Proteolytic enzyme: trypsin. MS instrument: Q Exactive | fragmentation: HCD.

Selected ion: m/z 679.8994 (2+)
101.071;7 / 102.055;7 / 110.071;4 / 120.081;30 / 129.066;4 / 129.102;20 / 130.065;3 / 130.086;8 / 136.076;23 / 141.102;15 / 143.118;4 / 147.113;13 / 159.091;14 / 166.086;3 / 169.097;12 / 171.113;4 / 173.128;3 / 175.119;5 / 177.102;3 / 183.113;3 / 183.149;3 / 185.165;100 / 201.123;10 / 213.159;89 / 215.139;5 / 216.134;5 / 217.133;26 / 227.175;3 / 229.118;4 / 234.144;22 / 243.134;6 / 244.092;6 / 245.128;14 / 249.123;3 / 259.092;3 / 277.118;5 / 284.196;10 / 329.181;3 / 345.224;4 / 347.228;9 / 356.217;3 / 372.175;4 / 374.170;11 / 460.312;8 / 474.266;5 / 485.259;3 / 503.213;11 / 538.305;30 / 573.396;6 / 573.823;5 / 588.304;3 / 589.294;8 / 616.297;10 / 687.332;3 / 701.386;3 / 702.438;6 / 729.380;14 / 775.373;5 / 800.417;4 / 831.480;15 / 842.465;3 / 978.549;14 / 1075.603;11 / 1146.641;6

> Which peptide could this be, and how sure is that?
LVAPFEELLISK
Estimated probability: 99%

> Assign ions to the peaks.
y1 (147.113) | y2 (234.144) | y3 (347.228) | y4 (460.312) | y5 (573.396) | y6 (702.438) | y7 (831.480) | y8 (978.549) | y9 (1075.603) | y9++ (538.305) | y10 (1146.641) | y10++ (573.823) | b2 (213.159) | b3 (284.196) | y1-H2O (129.102) | y1-NH3 (130.086) | y2-H2O (216.134) | a2 (185.165) | int. AP-CO (141.102) | int. VA-CO (143.118) | int. AP (169.097) | int. VA (171.113) | int. IS-CO (173.128) | int. IS-H2O (183.113) | int. IS (201.123) | int. EL-CO (215.139) | int. PF-CO (217.133) | int. LL (227.175) | int. EL (243.134) | int. PF (245.128) | int. FE-CO (249.123) | int. EE (259.092) | int. FE (277.118) | int. ELL (356.217) | int. EEL (372.175) | int. PFE (374.170) | int. EELL (485.259) | int. PFEE (503.213) | int. PFEEL (616.297) | int. PFEELL (729.380) | E immonium (102.055) | F immonium (120.081)
Apparently also in the isolation window: LDKLQGFEVDLWDEIGR, charge 3, m/z 678.35; its peaks: y1 (175.119) | b2 (229.118) | y3 (345.224) | y4 (474.266) | y5 (589.294) | y6 (775.373)